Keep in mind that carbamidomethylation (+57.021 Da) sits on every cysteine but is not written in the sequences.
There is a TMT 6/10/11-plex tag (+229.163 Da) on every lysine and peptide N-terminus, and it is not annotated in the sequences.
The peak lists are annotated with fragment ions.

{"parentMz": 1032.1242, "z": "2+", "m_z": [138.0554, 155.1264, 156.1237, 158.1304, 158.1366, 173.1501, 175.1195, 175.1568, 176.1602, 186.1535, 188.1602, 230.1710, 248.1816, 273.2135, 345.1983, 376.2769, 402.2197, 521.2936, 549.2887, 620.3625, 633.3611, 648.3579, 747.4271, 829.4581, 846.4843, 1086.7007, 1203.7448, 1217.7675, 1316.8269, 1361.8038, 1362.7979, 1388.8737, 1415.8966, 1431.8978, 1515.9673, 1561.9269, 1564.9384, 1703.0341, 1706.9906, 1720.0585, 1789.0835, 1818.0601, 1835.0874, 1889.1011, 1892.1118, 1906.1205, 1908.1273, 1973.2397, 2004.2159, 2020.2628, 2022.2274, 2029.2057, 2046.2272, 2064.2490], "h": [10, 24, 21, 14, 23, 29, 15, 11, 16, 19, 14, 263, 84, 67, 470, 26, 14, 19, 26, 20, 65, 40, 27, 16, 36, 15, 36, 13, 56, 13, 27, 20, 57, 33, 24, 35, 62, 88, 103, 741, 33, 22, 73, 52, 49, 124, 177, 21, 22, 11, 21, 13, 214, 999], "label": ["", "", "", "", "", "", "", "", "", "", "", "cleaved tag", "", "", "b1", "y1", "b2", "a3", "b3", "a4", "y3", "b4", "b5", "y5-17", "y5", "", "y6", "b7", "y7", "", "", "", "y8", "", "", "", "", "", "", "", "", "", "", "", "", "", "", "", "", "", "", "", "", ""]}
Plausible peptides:
1. N(+0.98)GFVVLKGRPCK 0.99
Modified residues: deamidation on N1; Elemental formula: C85[13C]12H162N21[15N]3O22S; Calculated mass: 2062.2330 Da; Error: +0.4 ppm; Intensity explained: 26%; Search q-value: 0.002; Measured neutral mass: 2062.234 Da; Stretches of unproven order: G8-R9, P10-C11

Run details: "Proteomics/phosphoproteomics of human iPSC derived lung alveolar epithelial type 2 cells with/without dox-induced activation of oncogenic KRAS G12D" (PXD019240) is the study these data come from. Sample species: Homo sapiens. Sample conditions: strain: iPSC line with NKX2-1 GFP and SFTPC tdTomato reporters; material: iPSC-derived alveolar epithelial type 2 cells; genotype: doxycycline-inducible KRAS G12D in AAVS1; extract: whole proteome; tmt mix: doxycycline vs vehicle. The digesting enzyme was trypsin. For these measurements the instrument was Q Exactive HF-X. The software merged each recognised isotope cluster into one peak at charge 1.